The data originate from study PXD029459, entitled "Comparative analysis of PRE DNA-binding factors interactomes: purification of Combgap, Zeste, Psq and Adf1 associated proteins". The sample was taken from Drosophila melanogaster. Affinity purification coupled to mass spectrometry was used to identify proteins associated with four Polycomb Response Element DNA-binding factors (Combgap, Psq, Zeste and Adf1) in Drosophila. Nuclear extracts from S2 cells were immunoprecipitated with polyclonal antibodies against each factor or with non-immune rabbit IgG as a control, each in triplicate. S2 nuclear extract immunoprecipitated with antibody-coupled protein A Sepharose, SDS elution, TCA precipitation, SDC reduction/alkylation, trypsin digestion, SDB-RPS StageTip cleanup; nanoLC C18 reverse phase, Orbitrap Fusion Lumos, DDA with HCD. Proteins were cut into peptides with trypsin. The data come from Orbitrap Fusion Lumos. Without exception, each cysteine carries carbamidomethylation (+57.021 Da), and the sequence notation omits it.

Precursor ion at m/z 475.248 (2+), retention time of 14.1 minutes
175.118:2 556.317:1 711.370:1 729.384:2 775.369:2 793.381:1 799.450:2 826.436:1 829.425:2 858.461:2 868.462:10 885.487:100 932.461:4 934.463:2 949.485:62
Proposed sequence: RQEM(ox)ITR
Posterior probability: 90%
Mods: oxidation on M4 | Theoretical neutral mass: 948.4811 Da | Intensity explained: 35% | Organism: Drosophila melanogaster | Measured neutral mass: 948.481 Da | Residues whose order the peaks leave open: Q2-T6
Ion assignments: y1 175.118 | y6-CH4SO 729.384 | b6 775.369 | y6 793.381 | prec 949.485